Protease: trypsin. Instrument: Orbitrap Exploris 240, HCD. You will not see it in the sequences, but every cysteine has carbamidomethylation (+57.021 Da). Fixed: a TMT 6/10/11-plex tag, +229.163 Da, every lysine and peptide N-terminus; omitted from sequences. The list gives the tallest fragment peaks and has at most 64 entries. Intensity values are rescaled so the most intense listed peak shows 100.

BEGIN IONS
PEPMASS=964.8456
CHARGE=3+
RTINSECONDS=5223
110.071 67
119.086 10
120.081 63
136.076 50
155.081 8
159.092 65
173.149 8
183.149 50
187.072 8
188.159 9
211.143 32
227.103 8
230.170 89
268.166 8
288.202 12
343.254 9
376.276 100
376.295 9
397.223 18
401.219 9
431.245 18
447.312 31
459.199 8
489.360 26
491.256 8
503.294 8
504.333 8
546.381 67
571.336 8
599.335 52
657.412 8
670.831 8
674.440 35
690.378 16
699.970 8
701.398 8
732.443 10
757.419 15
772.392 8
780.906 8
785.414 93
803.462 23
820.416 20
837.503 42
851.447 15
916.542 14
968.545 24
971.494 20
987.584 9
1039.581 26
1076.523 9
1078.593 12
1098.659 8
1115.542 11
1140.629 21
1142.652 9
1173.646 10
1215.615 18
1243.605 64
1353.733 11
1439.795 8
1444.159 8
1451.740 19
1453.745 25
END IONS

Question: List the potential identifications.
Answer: SNPAWWSGQPIWLTAMYQGLK
ID confidence: high
Lower-ranked matches: none close

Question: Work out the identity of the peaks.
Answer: imm(Y) = 136.076; imm(W) = 159.092; int(PI-CO) = 183.149; int(PI) = 211.143; intact tag = 230.170; y1 = 376.276; int(PIW) = 397.223; int(WLT) = 401.219; b2 = 431.245; int(WSGQ) = 459.199; y2 = 489.360; y3 = 546.381; a4 = 571.336; b4 = 599.335; y4-NH3 = 657.412; y4 = 674.440; a5 = 757.419; b5 = 785.414; y5 = 837.503; y6 = 968.545; b6 = 971.494; y7 = 1039.581; b8 = 1115.542; y8 = 1140.629; a9 = 1215.615; b9 = 1243.605; y10 = 1439.795; b11 = 1453.745

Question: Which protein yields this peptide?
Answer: Ectonucleotide pyrophosphatase/phosphodiesterase family member 3 (Enpp3, Q6DYE8), residues 245 to 265.

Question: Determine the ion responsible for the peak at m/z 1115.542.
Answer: The peak at m/z 1115.542 is the ion b8, which here means the first 8 residues (SNPAWWSG), charge 1+.